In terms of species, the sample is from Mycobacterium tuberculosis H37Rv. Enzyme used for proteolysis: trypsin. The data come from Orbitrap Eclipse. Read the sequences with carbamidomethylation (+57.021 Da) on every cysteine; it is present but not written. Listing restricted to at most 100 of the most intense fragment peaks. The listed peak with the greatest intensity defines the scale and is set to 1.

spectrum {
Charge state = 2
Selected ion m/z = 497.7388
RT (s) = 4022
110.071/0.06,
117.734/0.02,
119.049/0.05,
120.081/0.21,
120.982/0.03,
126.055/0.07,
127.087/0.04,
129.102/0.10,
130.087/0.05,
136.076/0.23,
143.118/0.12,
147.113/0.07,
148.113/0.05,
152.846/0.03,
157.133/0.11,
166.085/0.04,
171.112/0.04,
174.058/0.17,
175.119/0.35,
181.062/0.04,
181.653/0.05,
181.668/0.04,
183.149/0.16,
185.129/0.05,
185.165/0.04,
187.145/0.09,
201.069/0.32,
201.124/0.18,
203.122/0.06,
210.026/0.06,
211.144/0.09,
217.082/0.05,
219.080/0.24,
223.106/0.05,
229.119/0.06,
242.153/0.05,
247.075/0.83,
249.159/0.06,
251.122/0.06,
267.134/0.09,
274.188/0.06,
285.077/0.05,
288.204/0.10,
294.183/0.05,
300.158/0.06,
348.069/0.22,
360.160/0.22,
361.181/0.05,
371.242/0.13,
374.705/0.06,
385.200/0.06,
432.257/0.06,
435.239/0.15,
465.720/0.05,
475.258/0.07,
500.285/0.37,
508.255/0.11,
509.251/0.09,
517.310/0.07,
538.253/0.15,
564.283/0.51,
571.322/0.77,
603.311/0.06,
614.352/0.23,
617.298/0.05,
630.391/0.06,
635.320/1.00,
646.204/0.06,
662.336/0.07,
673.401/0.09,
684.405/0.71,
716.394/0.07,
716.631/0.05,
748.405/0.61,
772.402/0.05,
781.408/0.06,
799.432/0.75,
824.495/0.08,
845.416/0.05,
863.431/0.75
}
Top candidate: MDLAEM(+15.99)LR, probability 99%
Modified residues: oxidation on M6 | Elemental formula: C40H71N11O14S2 | Calculated mass: 993.4623 Da | Precursor error: +0.7 ppm | Matched intensity: 60% | Backbone bonds with an ion: 7 of 7 | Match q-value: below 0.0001 | Taxon: Mycobacterium tuberculosis | Precursor neutral mass: 993.463 Da
Labelled peaks: y5 (635.32), b2 (247.08), y5-CH4SO (571.32), y7 (863.43), y7-CH4SO (799.43), y6-CH4SO (684.41), y6 (748.41), y4 (564.28), y4-CH4SO (500.29), y1 (175.12), a2 (219.08), b3 (360.16), y3 (435.24), y3-CH4SO (371.24), y2 (288.20), y6^2+ (374.71), internal DLA (300.16), y7-H2O (845.42)